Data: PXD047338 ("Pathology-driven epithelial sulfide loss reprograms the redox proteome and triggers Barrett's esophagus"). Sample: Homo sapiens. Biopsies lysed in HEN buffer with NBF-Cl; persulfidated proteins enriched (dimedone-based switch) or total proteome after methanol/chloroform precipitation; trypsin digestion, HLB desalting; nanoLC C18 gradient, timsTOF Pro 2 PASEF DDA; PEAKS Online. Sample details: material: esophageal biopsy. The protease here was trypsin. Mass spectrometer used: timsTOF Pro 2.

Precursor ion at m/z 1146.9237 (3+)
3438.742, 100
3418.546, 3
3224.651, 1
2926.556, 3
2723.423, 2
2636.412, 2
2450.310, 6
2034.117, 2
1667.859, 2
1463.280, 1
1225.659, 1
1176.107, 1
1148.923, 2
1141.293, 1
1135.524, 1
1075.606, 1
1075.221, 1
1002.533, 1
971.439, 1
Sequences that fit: {"SQWLGGSSWPGYVRPLPPAAIESPAVAAPAYSR": 0.60}
Neutral mass: 3437.749 Da
Ions assigned:
3438.742, 100 "p"
3418.546, 3 "?"
3224.651, 1 "?"
2926.556, 3 "?"
2723.423, 2 "y26"
2636.412, 2 "y25"
2450.310, 6 "y24"
2034.117, 2 "y20"
1667.859, 2 "y17"
1463.280, 1 "?"
1225.659, 1 "y24++"
1176.107, 1 "?"
1148.923, 2 "?"
1141.293, 1 "?"
1135.524, 1 "?"
1075.606, 1 "?"
1075.221, 1 "y31+++"
1002.533, 1 "y10"
971.439, 1 "b9-H2O"